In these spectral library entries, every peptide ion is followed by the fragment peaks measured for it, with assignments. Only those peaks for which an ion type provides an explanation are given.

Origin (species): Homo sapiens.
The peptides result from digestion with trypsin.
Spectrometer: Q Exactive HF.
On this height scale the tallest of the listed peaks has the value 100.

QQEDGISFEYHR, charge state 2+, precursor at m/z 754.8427
143.1181 6 internal GI-28
171.1134 4 internal GI
175.1180 56 y1
239.1138 30 b2-18
240.0969 61 b2-17
257.1242 12 b2
284.0874 6 internal EDG-18
295.1522 6 y2-17
302.0974 16 internal EDG
312.1775 21 y2
368.1548 9 b3-18
369.1425 12 b3-17
458.2133 5 y3-17
475.2439 33 y3
483.1824 18 b4-18
484.1643 9 b4-17
540.2086 5 b5-18
541.1802 16 b5-17
604.2783 20 y4
681.8096 4 y11-18(2+)
682.3067 4 y11-17(2+)
745.8422 45 parent-18(2+)
751.3619 23 y5
821.3550 7 y6-17
838.3955 100 y6
951.4713 16 y7
991.4679 6 y8-17
1008.4778 50 y8
1016.4240 5 b9-18
1123.5251 25 y9
1234.5486 8 y10-18
1235.5269 8 y10-17
1252.5819 37 y10
Chance of being right: 99%